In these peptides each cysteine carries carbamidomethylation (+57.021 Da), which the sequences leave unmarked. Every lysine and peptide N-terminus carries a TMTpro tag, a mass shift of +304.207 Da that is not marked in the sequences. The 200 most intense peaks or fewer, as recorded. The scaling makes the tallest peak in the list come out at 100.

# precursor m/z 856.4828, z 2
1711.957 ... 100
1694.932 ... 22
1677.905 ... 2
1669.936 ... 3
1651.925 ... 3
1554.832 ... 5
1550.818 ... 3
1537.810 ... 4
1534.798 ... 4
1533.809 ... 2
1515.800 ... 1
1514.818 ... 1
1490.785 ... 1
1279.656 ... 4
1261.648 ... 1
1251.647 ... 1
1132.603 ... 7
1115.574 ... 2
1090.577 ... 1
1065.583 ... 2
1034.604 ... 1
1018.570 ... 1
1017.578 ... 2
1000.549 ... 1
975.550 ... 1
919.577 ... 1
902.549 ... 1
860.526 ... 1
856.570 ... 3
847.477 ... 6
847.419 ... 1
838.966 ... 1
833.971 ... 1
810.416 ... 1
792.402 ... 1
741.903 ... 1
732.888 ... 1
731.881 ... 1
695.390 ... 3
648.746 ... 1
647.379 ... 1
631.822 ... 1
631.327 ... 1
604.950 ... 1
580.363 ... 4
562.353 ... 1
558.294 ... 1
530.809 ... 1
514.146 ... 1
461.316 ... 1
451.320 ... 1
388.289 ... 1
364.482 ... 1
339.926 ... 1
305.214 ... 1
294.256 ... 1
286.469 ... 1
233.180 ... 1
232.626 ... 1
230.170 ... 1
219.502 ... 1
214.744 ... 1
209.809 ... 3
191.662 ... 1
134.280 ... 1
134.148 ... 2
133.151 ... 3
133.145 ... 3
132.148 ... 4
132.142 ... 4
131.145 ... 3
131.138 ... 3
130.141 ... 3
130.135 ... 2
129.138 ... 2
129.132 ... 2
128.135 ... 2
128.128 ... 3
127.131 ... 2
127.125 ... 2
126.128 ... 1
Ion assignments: 451.320 (y1 +K); 580.363 (y2 +E); 695.390 (y3 +D); 810.416 (y4 +D); 1065.583 (y6 +VR); 1251.647 (y8 +GE); 461.316 (b1 +R); 647.379 (b3 +GE); 902.549 (b5 +VR); 1017.578 (b6 +D); 1132.603 (b7 +D); 1261.648 (b8 +E); 631.327 (b8^2+); 562.353 (y2-H2O); 792.402 (y4-H2O); 1000.549 (b6-NH3); 1115.574 (b7-NH3); 558.294 (b7-NH3^2+); 847.477 (prec-H2O^2+); 1711.957 (prec); 305.214 (cleaved tag); 126.128 (tag reporter); 127.125 (tag reporter); 127.131 (tag reporter); 128.128 (tag reporter); 128.135 (tag reporter); 129.132 (tag reporter); 129.138 (tag reporter); 130.135 (tag reporter); 130.141 (tag reporter); 131.138 (tag reporter); 131.145 (tag reporter); 132.142 (tag reporter); 132.148 (tag reporter); 133.145 (tag reporter); 133.151 (tag reporter); 134.148 (tag reporter)
Call: RGEVRDDEK
How sure: 99%
Modifications: only the fixed ones; Elemental formula: C59[13C]14H124N18[15N]4O24; Precursor mass error: +0.0 ppm; Matched intensity: 71%; Cleavages seen: 6 of 8; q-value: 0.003; Protein match: Eukaryotic translation initiation factor 3 subunit A (EIF3A, A0A9F2Q4L5); Species: Python bivittatus; Precursor neutral mass: 1710.951 Da; Residues whose order the peaks leave open: G2-E3, V4-R5

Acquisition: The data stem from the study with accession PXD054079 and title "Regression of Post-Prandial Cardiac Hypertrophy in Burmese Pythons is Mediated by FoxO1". Biological source: Python bivittatus. Sample details: material: heart ventricle tissue; mixed: pooled feeding timepoints (TMT multiplex). The enzyme used for digestion was trypsin. Measured on Q Exactive HF-X. Processing: isotope clusters collapsed and converted to charge 1; other peaks left as measured.